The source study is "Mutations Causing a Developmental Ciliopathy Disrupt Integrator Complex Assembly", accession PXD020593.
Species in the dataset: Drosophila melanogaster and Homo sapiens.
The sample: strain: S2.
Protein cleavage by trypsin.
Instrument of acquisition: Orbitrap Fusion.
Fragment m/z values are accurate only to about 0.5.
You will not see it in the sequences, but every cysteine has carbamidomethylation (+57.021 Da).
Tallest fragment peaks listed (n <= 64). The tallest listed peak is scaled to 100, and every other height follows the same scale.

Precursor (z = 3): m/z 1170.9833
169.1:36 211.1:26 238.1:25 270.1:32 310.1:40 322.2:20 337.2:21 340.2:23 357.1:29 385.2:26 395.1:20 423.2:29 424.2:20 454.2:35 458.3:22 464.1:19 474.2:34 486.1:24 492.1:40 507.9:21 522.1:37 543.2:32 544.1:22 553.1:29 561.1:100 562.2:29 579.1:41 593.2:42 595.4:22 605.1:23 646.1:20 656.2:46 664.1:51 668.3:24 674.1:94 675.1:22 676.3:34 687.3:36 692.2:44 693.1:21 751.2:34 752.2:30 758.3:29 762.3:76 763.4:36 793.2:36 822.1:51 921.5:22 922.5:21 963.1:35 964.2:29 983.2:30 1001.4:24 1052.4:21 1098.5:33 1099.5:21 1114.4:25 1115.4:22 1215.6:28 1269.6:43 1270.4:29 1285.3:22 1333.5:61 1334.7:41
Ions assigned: 211.1 y3(2+), 593.2 y5, 664.1 y6, 751.2 y7, 822.1 y8, 1052.4 y10, 1333.5 y13, 579.1 b6, 692.2 b7, 395.1 b8(2+), 1001.4 b10, 1114.4 b11, 646.1 y6-18, 561.1 b6-18, 674.1 b7-18, 522.1 y4 or b5, 562.2 b6-18+i, 675.1 b7-18+i, 693.1 b7+i, 1115.4 b11+i
Sequences that fit:
1. SISSFGIPIVLPEIPASVVVATPALMVASAATVM[Oxidation]R, high, 90%
Modified residues: oxidation on M34
Elemental formula: C159H268N38O46S2
Calculated monoisotopic mass: 3509.9241 Da
Error: +1.1 ppm
Matched intensity: 37%
Backbone bonds with an ion: 12 of 34
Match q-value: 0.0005
Source protein: Hat-trick, isoform D (htk, Q9VWP5)
Species: Drosophila melanogaster
Order taken from the database: S1-G6, I9-V10, P12-T22, P23-L25, M26-V27, A31-T32, V33-R35